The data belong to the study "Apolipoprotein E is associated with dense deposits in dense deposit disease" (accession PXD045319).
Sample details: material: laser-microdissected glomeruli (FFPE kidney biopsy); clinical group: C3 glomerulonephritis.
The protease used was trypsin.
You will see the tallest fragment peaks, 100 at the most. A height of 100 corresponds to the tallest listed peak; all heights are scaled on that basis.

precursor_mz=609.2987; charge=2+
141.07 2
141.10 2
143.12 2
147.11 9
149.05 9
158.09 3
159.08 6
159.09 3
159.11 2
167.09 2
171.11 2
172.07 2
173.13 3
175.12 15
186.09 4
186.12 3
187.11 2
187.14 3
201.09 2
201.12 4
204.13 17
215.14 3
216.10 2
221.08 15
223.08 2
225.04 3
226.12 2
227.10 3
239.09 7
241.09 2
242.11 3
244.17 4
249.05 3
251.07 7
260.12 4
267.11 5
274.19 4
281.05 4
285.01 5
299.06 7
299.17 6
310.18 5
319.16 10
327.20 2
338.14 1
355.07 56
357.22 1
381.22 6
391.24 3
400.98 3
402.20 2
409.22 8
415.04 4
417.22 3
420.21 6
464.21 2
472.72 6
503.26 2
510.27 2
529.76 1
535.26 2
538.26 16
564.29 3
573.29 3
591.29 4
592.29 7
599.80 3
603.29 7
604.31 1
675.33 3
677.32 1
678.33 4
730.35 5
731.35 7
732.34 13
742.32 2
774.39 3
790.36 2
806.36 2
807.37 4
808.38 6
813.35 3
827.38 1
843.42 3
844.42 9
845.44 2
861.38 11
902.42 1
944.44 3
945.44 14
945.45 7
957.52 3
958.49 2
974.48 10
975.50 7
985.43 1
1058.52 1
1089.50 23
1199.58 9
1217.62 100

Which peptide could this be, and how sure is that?
KDLEEWNQR
Conf.: 99%

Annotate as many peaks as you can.
175.12 y1, 417.22 y3, 603.29 y4, 732.34 y5, 861.38 y6, 974.48 y7, 1089.50 y8, 357.22 b3, 158.09 y1-NH3, 226.12 b2-H2O, 227.10 b2-NH3, 159.09 W immonium

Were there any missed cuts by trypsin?
After K1; 1 in total.

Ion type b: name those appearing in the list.
b3.

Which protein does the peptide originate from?
Clathrin light chain B (CLTB, P09497), residues 134 to 142.